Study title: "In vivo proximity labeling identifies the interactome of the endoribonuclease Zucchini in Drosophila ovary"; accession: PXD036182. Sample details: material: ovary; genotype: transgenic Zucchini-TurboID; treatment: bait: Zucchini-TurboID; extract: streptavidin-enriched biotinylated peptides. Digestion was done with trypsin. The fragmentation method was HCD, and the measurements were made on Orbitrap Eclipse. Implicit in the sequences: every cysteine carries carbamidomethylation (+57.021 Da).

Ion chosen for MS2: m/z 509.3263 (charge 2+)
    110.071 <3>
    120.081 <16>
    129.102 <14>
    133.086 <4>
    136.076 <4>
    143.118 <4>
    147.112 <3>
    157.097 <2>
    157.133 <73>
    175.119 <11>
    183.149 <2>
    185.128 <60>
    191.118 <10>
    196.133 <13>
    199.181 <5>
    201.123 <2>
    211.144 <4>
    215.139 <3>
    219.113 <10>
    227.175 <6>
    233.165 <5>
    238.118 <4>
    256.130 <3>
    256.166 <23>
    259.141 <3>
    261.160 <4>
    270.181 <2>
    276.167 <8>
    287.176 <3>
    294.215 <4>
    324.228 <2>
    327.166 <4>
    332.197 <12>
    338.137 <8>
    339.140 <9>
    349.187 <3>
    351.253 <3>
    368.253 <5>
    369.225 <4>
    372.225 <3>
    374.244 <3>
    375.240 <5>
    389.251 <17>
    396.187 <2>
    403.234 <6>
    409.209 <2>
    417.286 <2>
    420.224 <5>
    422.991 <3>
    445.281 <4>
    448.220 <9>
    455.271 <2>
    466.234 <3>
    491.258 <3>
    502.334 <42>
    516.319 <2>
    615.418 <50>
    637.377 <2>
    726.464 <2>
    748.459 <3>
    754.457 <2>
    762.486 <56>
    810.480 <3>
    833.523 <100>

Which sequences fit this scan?
ALAFLLLTR
How sure: 99%

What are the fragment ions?
120.081 -> imm F, 157.133 -> a2, 175.119 -> y1, 185.128 -> b2, 191.118 -> int(AF-CO), 199.181 -> int(LL-CO), 215.139 -> int(LT), 219.113 -> int(AF), 227.175 -> int(LL), 233.165 -> int(FL-CO), 256.166 -> b3, 259.141 -> y2-NH3, 261.160 -> int(FL), 276.167 -> y2, 332.197 -> int(LAF), 372.225 -> y3-NH3, 374.244 -> int(FLL), 375.240 -> a4, 389.251 -> y3, 403.234 -> b4, 445.281 -> int(LAFL), 502.334 -> y4, 516.319 -> b5, 615.418 -> y5, 762.486 -> y6, 833.523 -> y7